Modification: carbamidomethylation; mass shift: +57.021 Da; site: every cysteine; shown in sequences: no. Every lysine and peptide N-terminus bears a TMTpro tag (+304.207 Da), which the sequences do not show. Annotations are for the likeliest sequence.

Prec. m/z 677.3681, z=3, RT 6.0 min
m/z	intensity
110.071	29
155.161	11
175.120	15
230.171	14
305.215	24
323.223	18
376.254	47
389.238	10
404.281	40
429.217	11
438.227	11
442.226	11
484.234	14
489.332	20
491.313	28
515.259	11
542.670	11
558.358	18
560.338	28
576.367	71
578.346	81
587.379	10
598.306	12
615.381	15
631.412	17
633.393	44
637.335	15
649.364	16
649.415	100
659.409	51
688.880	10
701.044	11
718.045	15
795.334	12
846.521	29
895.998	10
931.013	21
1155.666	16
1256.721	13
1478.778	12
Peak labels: {"y1 +R": 175.120, "y7": 846.521, "y10 +ATH": 1155.666, "y10^2+": 578.346, "y11 +T": 1256.721, "b3 +MSN": 637.335, "b5^2+ +HT": 438.227, "y12-17^2+": 688.880, "b5-18^2+": 429.217, "b7-18^2+": 515.259, "imm. H": 110.071, "tag ion": 305.215}
Proposed peptide: MSNHTATHILNFALR (weak, 55%); else something unlisted (weak, 45%)
Measured neutral mass: 2029.082 Da

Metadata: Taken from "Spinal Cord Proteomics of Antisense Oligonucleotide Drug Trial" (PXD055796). The sample originates from Homo sapiens. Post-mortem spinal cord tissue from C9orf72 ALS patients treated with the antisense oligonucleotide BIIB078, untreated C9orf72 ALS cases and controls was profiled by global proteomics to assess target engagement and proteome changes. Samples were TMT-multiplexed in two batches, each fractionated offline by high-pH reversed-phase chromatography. The sample: run type: fraction series; material: spinal cord tissue; extract: high-pH reversed-phase peptide fraction; fraction: 25. enzyme=trypsin. The peptide ions were fragmented by HCD; the mass spectrometer was Orbitrap Astral.